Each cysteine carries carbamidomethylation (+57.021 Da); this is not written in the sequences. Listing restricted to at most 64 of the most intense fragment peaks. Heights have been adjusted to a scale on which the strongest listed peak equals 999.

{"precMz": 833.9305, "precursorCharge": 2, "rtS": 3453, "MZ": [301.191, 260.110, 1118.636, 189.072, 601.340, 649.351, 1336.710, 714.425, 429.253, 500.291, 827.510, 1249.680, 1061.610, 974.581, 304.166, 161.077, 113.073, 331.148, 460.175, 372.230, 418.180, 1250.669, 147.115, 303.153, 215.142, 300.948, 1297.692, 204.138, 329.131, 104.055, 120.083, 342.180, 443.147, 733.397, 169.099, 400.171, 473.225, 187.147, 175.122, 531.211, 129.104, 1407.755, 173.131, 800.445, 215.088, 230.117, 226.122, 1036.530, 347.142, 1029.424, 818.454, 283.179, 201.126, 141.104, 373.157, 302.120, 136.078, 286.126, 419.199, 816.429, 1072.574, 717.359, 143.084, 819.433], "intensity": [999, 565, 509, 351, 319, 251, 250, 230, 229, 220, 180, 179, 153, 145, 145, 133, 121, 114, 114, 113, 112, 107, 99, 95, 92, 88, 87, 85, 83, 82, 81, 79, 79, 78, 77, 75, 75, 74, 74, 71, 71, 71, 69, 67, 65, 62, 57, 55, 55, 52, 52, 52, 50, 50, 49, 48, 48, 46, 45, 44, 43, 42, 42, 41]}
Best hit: GMAASMGSFLLTAGAPGK, near certain, 99%
Calculated mass: 1665.8218 Da; Precursor error: +14.7 ppm; Intensity explained: 74%; Backbone bonds with an ion: 16 of 17; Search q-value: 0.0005; Protein match: ATP-dependent Clp protease proteolytic subunit (clpP, A0A1D2LGV8); Location: 94-111; Organism: Brochothrix thermosphacta; Observed mass: 1665.846 Da; Termini: one end was not made by the enzyme; Residues whose order the peaks leave open: G1-M2
Interpreted peaks: 104.055 immonium M, 120.083 immonium F, 129.104 y1-18, 141.104 int(AP-28), 143.084 int(AA), 147.115 y1, 161.077 a2, 169.099 int(AP), 187.147 int(LT-28), 189.072 b2, 204.138 y2, 215.142 int(LT), 226.122 int(GAP), 230.117 int(AAS), 260.110 b3, 283.179 y3-18, 301.191 y3, 303.153 a4, 331.148 b4, 347.142 int(ASMG), 372.230 y4, 400.171 b5-18, 418.180 b5, 429.253 y5, 500.291 y6, 531.211 b6-18, 601.340 y7, 714.425 y8, 827.510 y9, 974.581 y10, 1061.610 y11, 1118.636 y12, 1249.680 y13, 1336.710 y14, 1407.755 y15

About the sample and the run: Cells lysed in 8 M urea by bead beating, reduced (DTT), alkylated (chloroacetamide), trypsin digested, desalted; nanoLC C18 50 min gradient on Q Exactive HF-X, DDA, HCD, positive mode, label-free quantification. Sample details: material: bacterial cells; medium: meat simulation medium; time: exponential growth phase. Enzymatic digestion was performed using trypsin. Acquisition details: instrument Q Exactive HF-X, fragmentation HCD.